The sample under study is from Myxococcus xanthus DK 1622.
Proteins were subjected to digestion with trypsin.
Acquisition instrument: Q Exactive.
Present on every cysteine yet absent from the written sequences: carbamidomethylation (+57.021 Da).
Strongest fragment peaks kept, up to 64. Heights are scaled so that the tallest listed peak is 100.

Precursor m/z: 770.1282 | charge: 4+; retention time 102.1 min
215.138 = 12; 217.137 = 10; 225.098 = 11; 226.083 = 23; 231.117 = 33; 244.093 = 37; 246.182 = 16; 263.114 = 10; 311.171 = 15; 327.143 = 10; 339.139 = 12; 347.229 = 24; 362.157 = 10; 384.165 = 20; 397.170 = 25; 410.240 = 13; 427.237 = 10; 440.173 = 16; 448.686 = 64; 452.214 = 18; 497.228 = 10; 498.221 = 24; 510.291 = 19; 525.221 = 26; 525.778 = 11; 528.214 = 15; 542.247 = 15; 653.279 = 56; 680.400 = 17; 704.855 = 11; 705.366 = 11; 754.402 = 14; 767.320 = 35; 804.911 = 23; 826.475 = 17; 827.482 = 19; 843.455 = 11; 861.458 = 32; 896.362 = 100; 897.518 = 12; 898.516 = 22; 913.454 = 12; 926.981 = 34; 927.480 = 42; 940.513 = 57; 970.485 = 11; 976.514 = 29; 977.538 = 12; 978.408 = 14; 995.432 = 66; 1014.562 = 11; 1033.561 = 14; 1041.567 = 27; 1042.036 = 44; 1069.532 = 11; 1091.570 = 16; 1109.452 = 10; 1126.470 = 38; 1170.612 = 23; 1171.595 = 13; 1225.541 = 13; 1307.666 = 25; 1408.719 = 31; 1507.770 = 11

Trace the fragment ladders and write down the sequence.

The neutral mass calculated from the precursor m/z 770.1282 and charge 4+ is 3076.484 Da.

y-ion ladder, read starting at the C-terminus, from H2O plus a proton (19.018):
y2 246.182: +227.164 = a gap that fits K + V (order open)
y3 347.229: +101.047 = T
y4 510.291: +163.062 = Y
y6 680.400: +170.109 = a gap that fits A + V, or G + L/I (order open)
y7 843.455: +163.055 = Y
y8 940.513: +97.058 = P
y9 1041.567: +101.054 = T
y10 1170.612: +129.045 = E
y11 1307.666: +137.054 = H
y12 1408.719: +101.053 = T
y13 1507.770: +99.051 = V
Difference between MH+ and the last y ion: 1569.72 = a gap of unknown composition

Starting from a proton (1.007), the b series reads from the N-terminus:
b2 225.098: +224.091 = a gap that fits H + S (order open)
b3 339.139: +114.041 = N
b4 525.221: +186.082 = W
b5 653.279: +128.058 = Q
b6 767.320: +114.041 = N
b7 896.362: +129.042 = E
b8 995.432: +99.070 = V
b9 1126.470: +131.038 = M
b10 1225.541: +99.071 = V

Across the two ladders, b 1225.541 to the complement of y 1507.770: 345.19 = a gap of unknown composition

Putting the steps together: (224.091 Da)NWQNEVMV(345.19 Da)VTHETPY(170.109 Da)YT(227.164 Da). This is not a full sequence.

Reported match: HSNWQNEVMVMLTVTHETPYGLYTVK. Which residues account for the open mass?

224.091 = HS (calculated 224.091)
345.19 = MLT (calculated 345.172)
170.109 = GL (calculated 170.106)
227.164 = VK (calculated 227.163)
Calculated mass 3076.479 Da; observed 3076.484 Da.

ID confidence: firm
Fragment assignments: 215.138 is internal-LT, 225.098 is b2, 226.083 is internal-NE-H2O, 231.117 is internal-VM, 244.093 is internal-NE, 246.182 is y2, 263.114 is b4++, 327.143 is b5++, 339.139 is b3, 347.229 is y3, 362.157 is internal-MVM, 384.165 is b6++, 440.173 is b7-NH3++, 448.686 is b7++, 497.228 is a4, 498.221 is b8++, 510.291 is y4, 525.221 is b4, 653.279 is b5, 680.400 is y6, 704.855 is y12++, 754.402 is y13++, 767.320 is b6, 804.911 is y14++, 843.455 is y7, 861.458 is y15++, 896.362 is b7, 926.981 is y16++, 927.480 is y16++ M+1, 940.513 is y8, 976.514 is y17++, 978.408 is b8-NH3, 995.432 is b8, 1041.567 is y9, 1042.036 is y18++, 1091.570 is y19++, 1109.452 is b9-NH3, 1126.470 is b9, 1170.612 is y10, 1225.541 is b10, 1307.666 is y11, 1408.719 is y12, 1507.770 is y13